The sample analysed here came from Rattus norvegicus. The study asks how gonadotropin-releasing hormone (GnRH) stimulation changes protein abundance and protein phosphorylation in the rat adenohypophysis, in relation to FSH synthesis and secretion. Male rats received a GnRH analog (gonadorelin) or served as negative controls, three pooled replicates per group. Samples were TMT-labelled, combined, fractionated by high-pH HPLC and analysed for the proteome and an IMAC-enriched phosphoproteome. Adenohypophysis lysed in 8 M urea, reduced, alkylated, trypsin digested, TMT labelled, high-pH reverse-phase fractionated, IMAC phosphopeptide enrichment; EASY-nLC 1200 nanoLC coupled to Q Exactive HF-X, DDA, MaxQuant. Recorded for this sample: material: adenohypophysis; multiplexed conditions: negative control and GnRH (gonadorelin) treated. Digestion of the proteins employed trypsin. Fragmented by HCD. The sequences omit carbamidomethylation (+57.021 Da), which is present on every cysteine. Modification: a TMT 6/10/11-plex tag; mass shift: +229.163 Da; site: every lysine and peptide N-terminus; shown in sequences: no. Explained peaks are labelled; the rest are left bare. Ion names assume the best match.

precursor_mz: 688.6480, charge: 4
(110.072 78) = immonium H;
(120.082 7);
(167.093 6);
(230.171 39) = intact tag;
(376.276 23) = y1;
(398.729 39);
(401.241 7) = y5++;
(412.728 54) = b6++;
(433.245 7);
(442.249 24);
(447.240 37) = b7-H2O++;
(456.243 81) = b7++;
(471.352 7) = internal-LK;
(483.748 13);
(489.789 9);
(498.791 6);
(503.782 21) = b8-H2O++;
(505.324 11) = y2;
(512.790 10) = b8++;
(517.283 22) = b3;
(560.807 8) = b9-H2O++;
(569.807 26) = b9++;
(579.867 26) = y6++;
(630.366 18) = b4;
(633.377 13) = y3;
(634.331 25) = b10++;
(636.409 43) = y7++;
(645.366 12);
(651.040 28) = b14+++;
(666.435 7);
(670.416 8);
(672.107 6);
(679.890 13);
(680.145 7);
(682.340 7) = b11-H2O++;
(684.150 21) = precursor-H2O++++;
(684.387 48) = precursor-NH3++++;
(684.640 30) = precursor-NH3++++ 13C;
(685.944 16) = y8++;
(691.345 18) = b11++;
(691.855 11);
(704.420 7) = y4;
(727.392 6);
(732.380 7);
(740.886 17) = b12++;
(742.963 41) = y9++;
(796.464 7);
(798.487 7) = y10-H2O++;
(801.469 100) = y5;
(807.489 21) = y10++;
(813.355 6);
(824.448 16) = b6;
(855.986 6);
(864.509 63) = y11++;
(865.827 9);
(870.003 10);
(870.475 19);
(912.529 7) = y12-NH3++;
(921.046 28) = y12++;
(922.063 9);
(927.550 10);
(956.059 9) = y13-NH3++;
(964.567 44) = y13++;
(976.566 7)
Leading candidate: ASELGHSLNENVLKPAQEK
How sure: 99%
Mass error: +3.4 ppm; Cleavages seen: 15 of 18; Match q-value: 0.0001; Protein: ADP-ribosylation factor GTPase-activating protein 1 (Arfgap1, Q62848); Protein positions: 240-258; Protein's organism: Rattus norvegicus; Measured neutral mass: 2750.563 Da; Order not fixed by the main ion series: A1-E3, G5-H6